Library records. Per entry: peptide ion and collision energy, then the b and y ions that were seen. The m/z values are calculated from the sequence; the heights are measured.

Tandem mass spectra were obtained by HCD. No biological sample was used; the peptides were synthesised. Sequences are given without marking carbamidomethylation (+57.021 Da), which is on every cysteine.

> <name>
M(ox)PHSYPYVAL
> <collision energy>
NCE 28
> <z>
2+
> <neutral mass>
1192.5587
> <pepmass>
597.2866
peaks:
132.10|29.00 (y_1)
203.14|62.01 (y_2)
245.10|1.00 (b_2)
302.21|3.00 (y_3)
316.63|2.00 (b_5(2+))
365.15|32.01 (b_6(2+))
382.15|3.00 (b_3)
446.69|17.00 (b_7(2+))
469.19|3.00 (b_4)
496.22|15.00 (b_8(2+))
531.74|4.00 (b_9(2+))
632.25|33.01 (b_5)
892.37|100.00 (b_7)
991.43|50.98 (b_8)
1062.47|14.00 (b_9)

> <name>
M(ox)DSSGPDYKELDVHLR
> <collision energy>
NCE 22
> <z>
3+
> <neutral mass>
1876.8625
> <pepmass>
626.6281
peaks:
262.67|6.25 (y_4(2+))
263.07|43.75 (b_2)
350.10|12.50 (b_3)
376.72|6.25 (y_6(2+))
524.33|12.50 (y_4)
563.72|6.25 (b_10(2+))
586.82|62.50 (y_9(2+))
620.26|12.50 (b_11(2+))
639.36|18.75 (y_5)
692.86|25.00 (y_11(2+))
706.23|18.75 (b_7)
721.38|50.00 (y_12(2+))
764.89|62.50 (y_13(2+))
808.41|100.00 (y_14(2+))
865.92|31.25 (y_15(2+))
881.48|6.25 (y_7)

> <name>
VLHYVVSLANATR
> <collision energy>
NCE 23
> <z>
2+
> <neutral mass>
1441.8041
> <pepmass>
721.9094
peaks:
175.12|2.00 (y_1)
213.16|1.00 (b_2)
276.17|2.00 (y_2)
347.20|2.00 (y_3)
350.22|43.99 (b_3)
461.25|5.00 (y_4)
513.28|20.00 (b_4)
532.28|8.00 (y_5)
612.35|22.00 (b_5)
615.83|100.00 (y_11(2+))
645.37|6.00 (y_6)
672.38|9.00 (y_12(2+))
711.42|13.00 (b_6)
732.40|22.00 (y_7)
798.45|2.00 (b_7)
831.47|25.00 (y_8)
911.53|1.00 (b_8)
930.54|23.00 (y_9)
982.57|2.00 (b_9)
1093.60|22.00 (y_10)
1230.66|2.00 (y_11)

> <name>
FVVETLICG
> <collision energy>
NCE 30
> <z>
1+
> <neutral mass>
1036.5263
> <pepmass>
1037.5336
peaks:
236.07|80.27 (y_2)
247.14|100.00 (b_2)
346.21|71.83 (b_3)
349.15|40.84 (y_3)
475.26|25.34 (b_4)
576.30|68.99 (b_5)
689.39|61.96 (b_6)

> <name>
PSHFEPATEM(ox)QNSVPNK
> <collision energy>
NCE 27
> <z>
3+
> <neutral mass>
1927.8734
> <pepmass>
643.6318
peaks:
147.11|4.00 (y_1)
261.16|6.00 (y_2)
322.15|2.00 (b_3)
348.16|4.00 (b_6(2+))
358.21|100.00 (y_3)
383.68|4.00 (b_7(2+))
393.71|2.00 (y_7(2+))
434.20|5.00 (b_8(2+))
457.28|6.00 (y_4)
467.23|8.00 (y_8(2+))
469.22|3.00 (b_4)
498.72|7.00 (b_9(2+))
531.75|2.00 (y_9(2+))
544.31|8.00 (y_5)
572.24|6.00 (b_10(2+))
582.27|3.00 (y_10(2+))
598.26|27.00 (b_5)
636.27|5.00 (b_11(2+))
658.35|14.00 (y_6)
666.32|8.00 (y_12(2+))
693.29|11.00 (b_12(2+))
695.31|1.00 (b_6)
736.81|14.00 (b_13(2+))
766.35|14.00 (b_7)
867.40|7.00 (b_8)
916.42|1.00 (y_16(2+))
933.45|9.00 (y_8)
996.44|9.00 (b_9)
1062.49|4.00 (y_9)
1143.48|3.00 (b_10)
1163.54|2.00 (y_10)

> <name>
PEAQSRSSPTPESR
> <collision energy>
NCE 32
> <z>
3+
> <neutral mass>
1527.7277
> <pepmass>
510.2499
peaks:
175.12|4.00 (y_1)
227.10|22.00 (b_2)
244.63|4.00 (y_4(2+))
262.15|20.00 (y_2)
298.14|5.00 (b_3)
335.17|2.00 (b_6(2+))
422.20|4.00 (b_8(2+))
488.25|15.00 (y_4)
521.25|4.00 (b_10(2+))
552.28|9.00 (y_10(2+))
589.29|3.00 (y_5)
616.30|15.00 (y_11(2+))
634.30|4.00 (b_12(2+))
651.82|100.00 (y_12(2+))
686.35|8.00 (y_6)
716.34|95.02 (y_13(2+))
756.36|1.00 (b_7)
773.38|1.00 (y_7)
843.40|4.00 (b_8)
860.41|3.00 (y_8)
1041.50|5.00 (b_10)

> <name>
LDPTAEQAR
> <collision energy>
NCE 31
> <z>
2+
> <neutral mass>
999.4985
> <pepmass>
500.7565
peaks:
175.12|3.00 (y_1)
229.12|9.00 (b_2)
252.13|2.00 (y_4(2+))
374.21|3.00 (y_3)
386.70|100.00 (y_7(2+))
444.21|2.00 (y_8(2+))
503.26|6.00 (y_4)
574.29|22.00 (y_5)
675.34|21.00 (y_6)
772.39|25.00 (y_7)
887.42|2.00 (y_8)

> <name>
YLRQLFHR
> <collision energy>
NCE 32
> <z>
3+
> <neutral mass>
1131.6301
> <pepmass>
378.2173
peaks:
156.59|8.00 (y_2(2+))
175.12|74.02 (y_1)
217.13|2.00 (b_3(2+))
230.13|4.00 (y_3(2+))
281.16|5.00 (b_4(2+))
312.18|56.01 (y_2)
411.24|2.00 (b_6(2+))
428.75|37.01 (y_6(2+))
433.26|25.00 (b_3)
459.25|50.00 (y_3)
485.29|100.00 (y_7(2+))
561.31|23.00 (b_4)
572.33|10.00 (y_4)
674.40|8.00 (b_5)
700.39|11.00 (y_5)
821.47|1.00 (b_6)

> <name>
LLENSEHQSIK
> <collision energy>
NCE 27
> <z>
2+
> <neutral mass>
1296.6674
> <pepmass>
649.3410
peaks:
147.11|25.00 (y_1)
227.18|66.65 (b_2)
347.23|16.66 (y_3)
356.22|16.66 (b_3)
471.74|16.66 (y_8(2+))
475.29|16.66 (y_4)
536.26|91.65 (y_9(2+))
592.80|75.00 (y_10(2+))
612.35|25.00 (y_5)
741.39|16.66 (y_6)
823.39|8.33 (b_7)
828.42|33.33 (y_7)
942.46|58.35 (y_8)
951.45|8.33 (b_8)
1038.49|8.33 (b_9)
1071.51|100.00 (y_9)
1151.57|16.66 (b_10)

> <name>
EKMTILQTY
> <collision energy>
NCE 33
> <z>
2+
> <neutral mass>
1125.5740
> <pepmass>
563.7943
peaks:
182.08|100.00 (y_1)
258.14|12.00 (b_2)
283.13|100.00 (y_2)
389.19|16.00 (b_3)
411.19|7.00 (y_3)
490.23|14.00 (b_4)
524.27|2.00 (y_4)
603.32|22.00 (b_5)
716.40|16.00 (b_6)
844.46|12.00 (b_7)
945.51|4.00 (b_8)

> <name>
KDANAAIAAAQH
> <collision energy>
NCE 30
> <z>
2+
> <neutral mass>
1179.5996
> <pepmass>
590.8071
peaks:
156.08|100.00 (y_1)
244.13|9.00 (b_2)
284.14|9.00 (y_2)
315.17|9.00 (b_3)
355.17|15.00 (y_3)
378.21|4.00 (b_8(2+))
413.72|6.00 (b_9(2+))
426.21|13.00 (y_4)
429.21|3.00 (b_4)
449.24|4.00 (b_10(2+))
497.25|29.00 (y_5)
500.25|7.00 (b_5)
571.28|13.00 (b_6)
610.33|14.00 (y_6)
681.37|25.00 (y_7)
684.37|18.99 (b_7)
752.40|12.00 (y_8)
755.40|12.00 (b_8)
826.44|14.00 (b_9)
866.45|8.00 (y_9)
897.48|18.01 (b_10)
937.48|11.00 (y_10)
1025.54|25.00 (b_11)
1052.51|13.00 (y_11)

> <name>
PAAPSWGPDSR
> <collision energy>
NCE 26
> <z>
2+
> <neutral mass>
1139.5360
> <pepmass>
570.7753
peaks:
169.10|45.00 (b_2)
240.13|73.00 (b_3)
262.15|26.00 (y_2)
337.19|2.00 (b_4)
424.22|3.00 (b_5)
451.21|36.01 (y_8(2+))
474.23|4.00 (y_4)
486.73|34.01 (y_9(2+))
531.25|18.99 (y_5)
610.30|5.00 (b_6)
667.32|2.00 (b_7)
717.33|9.00 (y_6)
804.36|10.00 (y_7)
879.40|9.00 (b_9)
901.42|100.00 (y_8)
972.45|25.00 (y_9)
1043.49|12.00 (y_10)

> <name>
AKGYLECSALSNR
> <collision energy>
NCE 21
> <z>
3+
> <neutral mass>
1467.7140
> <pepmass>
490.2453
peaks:
175.12|2.00 (y_1)
200.14|6.00 (b_2)
245.14|14.00 (y_4(2+))
280.66|5.00 (y_5(2+))
289.16|6.00 (y_2)
324.18|5.00 (y_6(2+))
331.68|8.00 (b_6(2+))
376.19|72.02 (y_3)
404.19|21.00 (y_7(2+))
411.69|10.00 (b_7(2+))
420.22|3.00 (b_4)
455.21|7.00 (b_8(2+))
468.71|4.00 (y_8(2+))
489.28|100.00 (y_4)
490.73|17.00 (b_9(2+))
525.26|4.00 (y_9(2+))
533.31|10.00 (b_5)
547.27|4.00 (b_10(2+))
560.32|39.99 (y_5)
590.79|1.00 (b_11(2+))
635.30|2.00 (y_11(2+))
647.35|37.99 (y_6)
662.35|20.00 (b_6)
699.35|1.00 (y_12(2+))
807.38|10.00 (y_7)
822.38|8.00 (b_7)
909.41|11.00 (b_8)
980.45|18.99 (b_9)